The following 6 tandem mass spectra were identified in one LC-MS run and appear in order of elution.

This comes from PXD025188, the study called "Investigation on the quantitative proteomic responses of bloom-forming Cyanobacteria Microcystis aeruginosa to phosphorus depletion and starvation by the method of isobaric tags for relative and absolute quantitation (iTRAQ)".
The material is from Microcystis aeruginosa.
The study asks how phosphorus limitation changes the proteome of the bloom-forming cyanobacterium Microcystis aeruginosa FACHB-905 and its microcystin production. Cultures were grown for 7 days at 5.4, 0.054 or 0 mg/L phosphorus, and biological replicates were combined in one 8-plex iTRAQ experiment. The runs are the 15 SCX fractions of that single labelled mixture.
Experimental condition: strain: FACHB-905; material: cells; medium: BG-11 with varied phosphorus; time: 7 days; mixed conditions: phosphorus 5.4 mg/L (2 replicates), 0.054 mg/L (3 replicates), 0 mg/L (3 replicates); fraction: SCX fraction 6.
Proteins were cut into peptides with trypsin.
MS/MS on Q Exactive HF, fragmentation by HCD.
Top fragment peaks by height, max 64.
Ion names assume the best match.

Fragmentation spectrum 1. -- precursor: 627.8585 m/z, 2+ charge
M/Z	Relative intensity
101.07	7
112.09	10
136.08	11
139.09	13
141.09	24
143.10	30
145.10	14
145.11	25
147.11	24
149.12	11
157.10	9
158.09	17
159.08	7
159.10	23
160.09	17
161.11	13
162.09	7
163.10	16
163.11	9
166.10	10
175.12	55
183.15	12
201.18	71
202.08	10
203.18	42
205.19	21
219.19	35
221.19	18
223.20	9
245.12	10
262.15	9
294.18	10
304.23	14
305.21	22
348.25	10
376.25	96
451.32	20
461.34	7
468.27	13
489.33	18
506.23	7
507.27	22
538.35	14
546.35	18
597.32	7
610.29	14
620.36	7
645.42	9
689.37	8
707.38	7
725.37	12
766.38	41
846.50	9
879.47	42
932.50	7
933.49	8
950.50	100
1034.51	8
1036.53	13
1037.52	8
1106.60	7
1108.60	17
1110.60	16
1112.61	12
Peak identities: y1 +R at 175.12, y2 +S at 262.15, y5 +SNF at 610.29, y7 +GV at 766.38, y8 +I at 879.47, b1 +(+304.21)-A at 376.25, b2 +I at 489.33, b3 +G at 546.35, b4 +V at 645.42, b6 +SN at 846.50, y1-17 at 158.09, y2-17 at 245.12, y4-17 at 506.23, a2 at 461.34, immonium R-17 at 112.09
Matches:
1) (+304.21)-AIGVSNFSR (almost certain, 99%)
Mods: an iTRAQ 8-plex tag on the N-terminus
Precursor mass error: -0.8 ppm
Protein's organism: Microcystis aeruginosa
Neutral mass: 1253.702 Da
Residues whose order the peaks leave open: S5-N6

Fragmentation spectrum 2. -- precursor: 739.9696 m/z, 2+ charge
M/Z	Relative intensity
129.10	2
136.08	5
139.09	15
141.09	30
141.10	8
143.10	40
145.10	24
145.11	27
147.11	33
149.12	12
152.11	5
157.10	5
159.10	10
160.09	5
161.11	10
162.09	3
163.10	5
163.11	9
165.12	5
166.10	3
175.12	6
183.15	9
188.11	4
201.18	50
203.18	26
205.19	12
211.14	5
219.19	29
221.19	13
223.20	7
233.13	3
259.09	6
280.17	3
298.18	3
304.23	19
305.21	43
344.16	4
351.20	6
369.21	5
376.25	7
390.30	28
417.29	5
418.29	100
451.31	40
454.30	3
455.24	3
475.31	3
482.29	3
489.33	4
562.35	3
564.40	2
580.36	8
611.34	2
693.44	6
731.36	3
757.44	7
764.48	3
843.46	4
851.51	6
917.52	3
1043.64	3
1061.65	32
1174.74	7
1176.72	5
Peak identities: y1 +K(+304.21) at 451.31, y2 +E at 580.36, y3 +L at 693.44, y4 +A at 764.48, y5 +S at 851.51, y7 +PL at 1061.65, b1 +(+304.21)-I at 418.29, y2-18 at 562.35, y7-18 at 1043.64, a1 at 390.30, internal-PLSA at 369.21, internal-PLSAL at 482.29, tag ion at 305.21
Matches:
1) (+304.21)-IPLSALEK(+304.21) (highly likely, 90%)
Mods: an iTRAQ 8-plex tag on the N-terminus and an iTRAQ 8-plex tag on K8
Precursor mass error: -5.6 ppm
Protein's organism: Microcystis aeruginosa
Neutral mass: 1477.925 Da
Residues whose order the peaks leave open: P2-L3

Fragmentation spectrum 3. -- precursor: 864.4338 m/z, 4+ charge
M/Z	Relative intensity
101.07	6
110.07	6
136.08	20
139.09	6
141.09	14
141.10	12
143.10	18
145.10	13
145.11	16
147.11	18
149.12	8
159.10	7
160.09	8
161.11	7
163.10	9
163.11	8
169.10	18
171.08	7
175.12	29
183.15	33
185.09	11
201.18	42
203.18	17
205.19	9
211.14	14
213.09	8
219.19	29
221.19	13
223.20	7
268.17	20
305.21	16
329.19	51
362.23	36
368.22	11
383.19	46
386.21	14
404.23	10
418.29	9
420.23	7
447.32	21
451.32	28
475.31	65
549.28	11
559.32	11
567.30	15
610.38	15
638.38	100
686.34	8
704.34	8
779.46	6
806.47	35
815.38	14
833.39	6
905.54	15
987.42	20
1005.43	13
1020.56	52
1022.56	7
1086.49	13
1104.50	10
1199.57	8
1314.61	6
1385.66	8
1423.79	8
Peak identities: y1 +R at 175.12, y4 +GTA at 404.23, y5 +Y at 567.30, y6 +H at 704.34, y7 +E at 833.39, y9 +GD at 1005.43, y10 +V at 1104.50, b1 +(+304.21)-G at 362.23, b2 +I at 475.31, b3 +Y at 638.38, b5 +PA at 806.47, b6 +V at 905.54, b7 +D at 1020.56, y3-18 at 329.19, y4-18 at 386.21, y5-18 at 549.28, y6-18 at 686.34, y7-18 at 815.38, y9-18 at 987.42, y10-18 at 1086.49, y11-18 at 1199.57, y12-18 at 1314.61, y13-18 at 1385.66, a2 at 447.32, a3 at 610.38, internal-PA-28 at 141.10, internal-PA at 169.10, internal-PL-28 at 183.15, internal-DP-28 at 185.09, internal-PL at 211.14, internal-DP at 213.09, internal-PAV at 268.17, internal-PAVD at 383.19, immonium Q at 101.07, immonium H at 110.07, immonium Y at 136.08
Matches:
1) (+304.21)-GIYPAVDPLGSTSTM(+15.99)LQADIVGDEHYGTAR (highly likely, 90%)
Mods: an iTRAQ 8-plex tag on the N-terminus and oxidation on M15
Precursor mass error: +0.9 ppm
Protein's organism: Microcystis aeruginosa
Neutral mass: 3453.706 Da
Residues whose order the peaks leave open: P4-A5, P8-I20, G22-D23, G27-A29

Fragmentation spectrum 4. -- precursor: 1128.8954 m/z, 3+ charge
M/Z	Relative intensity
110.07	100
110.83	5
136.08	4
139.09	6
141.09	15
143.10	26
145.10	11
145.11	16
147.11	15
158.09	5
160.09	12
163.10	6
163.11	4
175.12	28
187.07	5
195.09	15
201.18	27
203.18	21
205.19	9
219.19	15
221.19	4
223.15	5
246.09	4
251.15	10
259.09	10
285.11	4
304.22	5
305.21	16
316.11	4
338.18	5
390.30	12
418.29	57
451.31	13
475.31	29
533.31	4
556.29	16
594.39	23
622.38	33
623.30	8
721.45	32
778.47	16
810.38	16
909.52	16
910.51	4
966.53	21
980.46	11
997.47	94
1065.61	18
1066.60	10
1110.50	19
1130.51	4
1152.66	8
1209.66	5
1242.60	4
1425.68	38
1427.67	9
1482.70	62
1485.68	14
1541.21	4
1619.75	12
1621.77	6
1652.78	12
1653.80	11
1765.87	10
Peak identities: y1 +R at 175.12, y2 +Y at 338.18, y4 +FA at 556.29, y9 at 997.47, y13 at 1425.68, y14 +G at 1482.70, y15 +H at 1619.75, y15^2 at 810.38, b1 +(+304.21)-L at 418.29, b2 +G at 475.31, b3 +F at 622.38, b4 +V at 721.45, b5 +G at 778.47, b6 +M at 909.52, b7 +G at 966.53, b8 +V at 1065.61, b10 +SG at 1209.66, y1-17 at 158.09, y9-17 at 980.46, y10-18 at 1110.50, a1 at 390.30, a3 at 594.39, internal-GE at 187.07, internal-HG at 195.09, internal-LH-28 at 223.15, internal-GMG at 246.09, internal-LH at 251.15, internal-EE at 259.09, internal-GEE at 316.11, immonium H at 110.07, immonium Y at 136.08
Matches:
1) (+304.21)-LGFVGMGVSGGEEGALHGPSLMPGGTEFAYR (almost certain, 99%)
Mods: an iTRAQ 8-plex tag on the N-terminus
Precursor mass error: +1.7 ppm
Protein's organism: Microcystis aeruginosa
Neutral mass: 3383.664 Da
Residues whose order the peaks leave open: S9-G10, G11-L16, P19-M22, P23-E27, F28-A29

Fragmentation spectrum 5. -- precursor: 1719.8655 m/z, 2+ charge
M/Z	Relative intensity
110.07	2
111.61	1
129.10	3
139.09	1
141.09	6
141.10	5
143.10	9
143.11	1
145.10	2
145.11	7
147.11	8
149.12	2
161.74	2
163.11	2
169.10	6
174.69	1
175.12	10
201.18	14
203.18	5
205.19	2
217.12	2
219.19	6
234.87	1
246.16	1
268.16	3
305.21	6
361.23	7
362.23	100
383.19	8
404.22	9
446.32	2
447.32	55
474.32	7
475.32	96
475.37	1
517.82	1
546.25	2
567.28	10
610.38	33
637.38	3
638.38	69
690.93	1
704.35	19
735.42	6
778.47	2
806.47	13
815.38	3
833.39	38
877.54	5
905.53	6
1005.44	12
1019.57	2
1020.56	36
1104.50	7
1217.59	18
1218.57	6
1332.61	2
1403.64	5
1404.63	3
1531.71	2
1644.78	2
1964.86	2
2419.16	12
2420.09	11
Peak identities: y1 +R at 175.12, y2 +A at 246.16, y4 +GT at 404.22, y5 +Y at 567.28, y6 +H at 704.35, y7 +E at 833.39, y9 +GD at 1005.44, y10 +V at 1104.50, y11 +I at 1217.59, y12 +D at 1332.61, y13 +A at 1403.64, y14 +Q at 1531.71, y15 +L at 1644.78, y23 at 2419.16, b1 +(+304.21)-G at 362.23, b2 +I at 475.32, b3 +Y at 638.38, b4 +P at 735.42, b5 +A at 806.47, b6 +V at 905.53, b7 +D at 1020.56, y7-18 at 815.38, a2 at 447.32, a3 at 610.38, a5 at 778.47, a6 at 877.54, internal-PA-28 at 141.10, internal-PA at 169.10, internal-PAV at 268.16, internal-PAVD at 383.19, immonium H at 110.07, tag ion at 305.21
Matches:
1) (+304.21)-GIYPAVDPLGSTSTMLQADIVGDEHYGTAR (highly likely, 90%)
Mods: an iTRAQ 8-plex tag on the N-terminus
Precursor mass error: +2.5 ppm
Protein's organism: Microcystis aeruginosa
Neutral mass: 3437.716 Da
Residues whose order the peaks leave open: P8-M15, G22-D23, G27-T28

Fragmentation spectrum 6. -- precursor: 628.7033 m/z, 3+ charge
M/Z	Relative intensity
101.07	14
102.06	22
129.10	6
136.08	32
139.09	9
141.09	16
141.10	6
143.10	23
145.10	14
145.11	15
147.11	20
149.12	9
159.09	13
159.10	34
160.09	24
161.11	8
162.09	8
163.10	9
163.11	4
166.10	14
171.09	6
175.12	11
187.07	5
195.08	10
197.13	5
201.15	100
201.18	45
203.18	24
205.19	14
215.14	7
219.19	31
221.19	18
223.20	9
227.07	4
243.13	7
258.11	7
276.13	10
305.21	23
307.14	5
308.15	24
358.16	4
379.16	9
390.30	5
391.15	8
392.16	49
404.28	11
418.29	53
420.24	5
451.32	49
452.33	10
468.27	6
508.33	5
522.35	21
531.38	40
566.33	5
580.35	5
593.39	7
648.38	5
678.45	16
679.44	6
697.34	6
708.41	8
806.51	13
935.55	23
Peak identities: y1 +K(+304.21) at 451.32, y2 +A at 522.35, y3 +A at 593.39, y4 +D at 708.41, b1 +(+304.21)-L at 418.29, b2 +L at 531.38, b3 +F at 678.45, b4 +Q at 806.51, a1 at 390.30, internal-DAA at 258.11, internal-LED at 358.16, immonium Q at 101.07, immonium E at 102.06, tag ion at 305.21
Matches:
1) (+304.21)-LLFQQLEDAAK(+304.21) (almost certain, 99%)
Mods: an iTRAQ 8-plex tag on the N-terminus and an iTRAQ 8-plex tag on K11
Precursor mass error: -5.1 ppm
Protein's organism: Microcystis aeruginosa
Neutral mass: 1883.088 Da
Residues whose order the peaks leave open: Q5-E7